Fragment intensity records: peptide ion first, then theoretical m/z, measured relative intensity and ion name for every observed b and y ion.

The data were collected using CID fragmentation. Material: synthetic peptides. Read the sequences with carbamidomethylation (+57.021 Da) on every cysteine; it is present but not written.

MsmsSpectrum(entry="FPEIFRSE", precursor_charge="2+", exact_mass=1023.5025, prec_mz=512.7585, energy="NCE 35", ions=[(235.092, 2, "y2"), (245.128, 9, "b2"), (374.171, 10, "b3"), (391.194, 8, "y3"), (395.716, 2, "b6 2+"), (439.232, 100, "b7 2+"), (487.255, 7, "b4"), (538.262, 24, "y4"), (634.324, 1, "b5"), (651.346, 19, "y5"), (780.389, 32, "y6"), (790.425, 2, "b6"), (877.457, 6, "b7")])

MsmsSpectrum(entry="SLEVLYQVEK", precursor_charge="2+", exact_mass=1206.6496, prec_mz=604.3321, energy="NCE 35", ions=[(201.123, 21, "b2"), (276.155, 7, "y2"), (330.166, 27, "b3"), (375.224, 18, "y3"), (390.219, 2, "y6 2+"), (429.234, 39, "b4"), (439.753, 3, "y7 2+"), (503.282, 33, "y4"), (504.274, 38, "y8 2+"), (542.318, 65, "b5"), (560.816, 10, "y9 2+"), (666.346, 100, "y5"), (705.382, 26, "b6"), (779.430, 63, "y6"), (833.440, 16, "b7"), (878.498, 43, "y7"), (932.509, 15, "b8"), (1007.541, 50, "y8"), (1061.551, 27, "b9")])

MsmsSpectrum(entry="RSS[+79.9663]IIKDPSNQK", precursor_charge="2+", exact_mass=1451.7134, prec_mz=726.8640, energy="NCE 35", ions=[(244.140, 2, "b2"), (275.171, 1, "y2"), (389.214, 2, "y3"), (408.714, 1, "y7 2+"), (411.139, 2, "b3"), (524.223, 2, "b4"), (532.760, 2, "b9 2+"), (573.299, 100, "y5"), (589.782, 1, "b10 2+"), (605.297, 5, "y10 2+"), (637.307, 9, "b5"), (648.813, 2, "y11 2+"), (653.811, 9, "b11 2+"), (688.326, 9, "y6"), (765.402, 8, "b6"), (816.421, 6, "y7"), (880.429, 49, "b7"), (929.505, 4, "y8"), (1042.589, 1, "y9"), (1178.557, 4, "b10"), (1306.615, 2, "b11")])

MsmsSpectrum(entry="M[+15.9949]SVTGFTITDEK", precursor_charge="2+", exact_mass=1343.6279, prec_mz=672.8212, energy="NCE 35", ions=[(235.075, 11, "b2"), (276.155, 6, "y2"), (334.143, 30, "b3"), (391.182, 7, "y3"), (435.191, 12, "b4"), (455.729, 2, "y8 2+"), (492.212, 23, "b5"), (506.253, 1, "y9 2+"), (555.787, 2, "y10 2+"), (605.314, 9, "y5"), (639.281, 4, "b6"), (706.362, 27, "y6"), (740.328, 2, "b7"), (853.412, 20, "b8"), (910.452, 52, "y8"), (954.460, 3, "b9"), (1011.499, 100, "y9"), (1069.487, 9, "b10"), (1110.568, 18, "y10"), (1197.600, 3, "y11"), (1198.530, 4, "b11")])

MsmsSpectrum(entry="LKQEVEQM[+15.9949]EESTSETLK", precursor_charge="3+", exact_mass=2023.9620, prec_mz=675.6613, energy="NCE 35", ions=[(242.186, 7, "b2"), (260.197, 3, "y2"), (339.687, 2, "y6 2+"), (361.245, 7, "y3"), (370.245, 4, "b3"), (383.203, 1, "y7 2+"), (428.232, 3, "b7 2+"), (447.724, 1, "y8 2+"), (490.287, 9, "y4"), (499.287, 12, "b4"), (501.750, 12, "b8 2+"), (512.246, 4, "y9 2+"), (566.271, 26, "b9 2+"), (577.319, 35, "y5"), (585.763, 29, "y10 2+"), (598.356, 59, "b5"), (630.792, 66, "b10 2+"), (649.793, 45, "y11 2+"), (678.367, 2, "y6"), (714.314, 39, "y12 2+"), (724.832, 6, "b12 2+"), (727.398, 25, "b6"), (763.848, 20, "y13 2+"), (765.399, 100, "y7"), (768.348, 4, "b13 2+"), (828.369, 6, "y14 2+"), (832.870, 4, "b14 2+"), (855.457, 17, "b7"), (883.393, 17, "b15 2+"), (892.399, 35, "y15 2+"), (894.441, 47, "y8"), (939.935, 3, "b16 2+"), (956.446, 5, "y16 2+"), (1002.492, 5, "b8"), (1023.484, 32, "y9"), (1131.535, 3, "b9"), (1170.519, 7, "y10"), (1260.578, 2, "b10")])

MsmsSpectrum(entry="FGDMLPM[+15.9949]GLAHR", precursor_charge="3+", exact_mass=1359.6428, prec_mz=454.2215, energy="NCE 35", ions=[(156.593, 2, "y2 2+"), (175.119, 6, "y1"), (192.111, 4, "y3 2+"), (205.097, 9, "b2"), (248.653, 5, "y4 2+"), (277.164, 6, "y5 2+"), (312.178, 13, "y2"), (320.124, 10, "b3"), (350.682, 5, "y6 2+"), (383.215, 33, "y3"), (399.208, 43, "y7 2+"), (496.299, 9, "y4"), (521.270, 39, "y9 2+"), (553.320, 33, "y5"), (564.249, 7, "b5"), (578.784, 51, "y10 2+"), (593.773, 4, "b11 2+"), (607.294, 100, "y11 2+"), (661.301, 2, "b6"), (700.356, 6, "y6"), (797.409, 5, "y7"), (808.337, 3, "b7"), (865.358, 9, "b8")])

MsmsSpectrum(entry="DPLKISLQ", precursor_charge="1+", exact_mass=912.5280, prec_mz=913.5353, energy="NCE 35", ions=[(326.171, 7, "b3"), (454.266, 12, "b4"), (460.277, 2, "y4"), (567.350, 31, "b5"), (588.372, 13, "y5"), (654.382, 17, "b6"), (701.456, 7, "y6"), (767.466, 71, "b7"), (798.508, 100, "y7")])

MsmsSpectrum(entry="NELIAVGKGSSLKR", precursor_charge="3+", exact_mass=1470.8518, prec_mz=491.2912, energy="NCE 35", ions=[(175.119, 3, "y1"), (244.093, 14, "b2"), (295.685, 1, "y5 2+"), (324.195, 2, "y6 2+"), (357.177, 29, "b3"), (388.243, 1, "y7 2+"), (413.245, 3, "b8 2+"), (416.298, 1, "y3"), (416.754, 14, "y8 2+"), (441.756, 2, "b9 2+"), (466.288, 18, "y9 2+"), (470.261, 7, "b4"), (485.272, 2, "b10 2+"), (501.806, 38, "y10 2+"), (503.330, 1, "y4"), (528.788, 2, "b11 2+"), (541.298, 2, "b5"), (558.348, 56, "y11 2+"), (585.330, 2, "b12 2+"), (590.362, 1, "y5"), (614.890, 100, "y12 2+"), (640.366, 2, "b6"), (647.383, 5, "y6"), (649.377, 2, "b13 2+"), (679.412, 12, "y13 2+"), (832.500, 1, "y8")])

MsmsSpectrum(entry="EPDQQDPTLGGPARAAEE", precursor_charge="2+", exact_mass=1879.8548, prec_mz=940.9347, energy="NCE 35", ions=[(277.103, 2, "y2"), (342.130, 1, "b3"), (348.140, 2, "y3"), (419.177, 6, "y4"), (429.209, 1, "y9 2+"), (470.188, 8, "b4"), (575.278, 25, "y5"), (584.801, 5, "y12 2+"), (598.247, 2, "b5"), (646.315, 3, "y6"), (706.344, 4, "y14 2+"), (713.274, 15, "b6"), (731.850, 4, "b14 2+"), (743.368, 23, "y7"), (767.368, 3, "b15 2+"), (770.374, 13, "y15 2+"), (800.390, 32, "y8"), (802.887, 18, "b16 2+"), (810.326, 9, "b7"), (827.887, 12, "y16 2+"), (857.411, 98, "y9"), (867.408, 46, "b17 2+"), (876.413, 18, "y17 2+"), (911.374, 4, "b8"), (970.495, 29, "y10"), (1024.458, 8, "b9"), (1071.543, 9, "y11"), (1081.480, 4, "b10"), (1138.501, 3, "b11"), (1168.596, 100, "y12"), (1283.623, 32, "y13"), (1306.591, 2, "b13"), (1411.681, 6, "y14"), (1462.692, 3, "b14"), (1539.740, 2, "y15")])

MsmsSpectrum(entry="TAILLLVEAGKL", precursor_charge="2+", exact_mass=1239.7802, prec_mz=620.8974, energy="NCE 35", ions=[(260.197, 15, "y2"), (286.176, 6, "b3"), (317.218, 9, "y3"), (388.255, 23, "y4"), (399.260, 15, "b4"), (512.344, 58, "b5"), (517.298, 30, "y5"), (534.855, 9, "y10 2+"), (555.350, 91, "b11 2+"), (570.374, 21, "y11 2+"), (625.428, 92, "b6"), (724.497, 91, "b7"), (729.451, 23, "y7"), (842.535, 17, "y8"), (853.539, 26, "b8"), (924.576, 23, "b9"), (955.619, 11, "y9"), (981.598, 45, "b10"), (1068.703, 6, "y10"), (1109.693, 100, "b11")])